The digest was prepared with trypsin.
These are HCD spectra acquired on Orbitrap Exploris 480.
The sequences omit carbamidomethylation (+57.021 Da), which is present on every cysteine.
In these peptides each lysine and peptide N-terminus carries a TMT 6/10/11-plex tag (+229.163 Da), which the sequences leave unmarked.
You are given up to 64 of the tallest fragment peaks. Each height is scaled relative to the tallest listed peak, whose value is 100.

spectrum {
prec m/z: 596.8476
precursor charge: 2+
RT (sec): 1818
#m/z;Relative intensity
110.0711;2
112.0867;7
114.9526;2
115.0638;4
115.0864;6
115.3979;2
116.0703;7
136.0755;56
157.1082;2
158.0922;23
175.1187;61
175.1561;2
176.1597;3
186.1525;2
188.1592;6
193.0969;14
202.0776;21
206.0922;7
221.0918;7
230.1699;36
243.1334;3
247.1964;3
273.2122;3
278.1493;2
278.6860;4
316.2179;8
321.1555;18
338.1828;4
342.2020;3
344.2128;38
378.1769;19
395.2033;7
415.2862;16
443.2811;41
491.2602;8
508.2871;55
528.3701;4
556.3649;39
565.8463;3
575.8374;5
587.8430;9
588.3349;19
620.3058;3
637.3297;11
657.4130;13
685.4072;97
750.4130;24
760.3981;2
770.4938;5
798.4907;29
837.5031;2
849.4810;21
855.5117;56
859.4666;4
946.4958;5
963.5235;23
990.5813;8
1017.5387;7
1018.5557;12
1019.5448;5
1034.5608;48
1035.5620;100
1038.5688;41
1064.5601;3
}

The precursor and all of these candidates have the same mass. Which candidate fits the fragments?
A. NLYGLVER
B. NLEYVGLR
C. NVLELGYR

Best fit: C

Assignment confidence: firm, 99%
Assignments: 112.0867: immonium R-17; 136.0755: immonium Y; 157.1082: y(1)-18; 158.0922: y(1)-17; 175.1187: y(1); 193.0969: internal GY-28; 221.0918: internal GY; 230.1699: intact tag; 243.1334: internal LE; 316.2179: a(1); 321.1555: y(2)-17; 338.1828: y(2); 342.2020: internal VLE; 344.2128: b(1); 378.1769: y(3)-17; 395.2033: y(3); 415.2862: a(2); 443.2811: b(2); 491.2602: y(4)-17; 508.2871: y(4); 528.3701: a(3); 556.3649: b(3); 587.8430: prec-18^2+; 588.3349: prec-17^2+; 620.3058: y(5)-17; 637.3297: y(5); 657.4130: a(4); 685.4072: b(4); 750.4130: y(6); 770.4938: a(5); 798.4907: b(5); 837.5031: b(6)-18; 849.4810: y(7); 855.5117: b(6)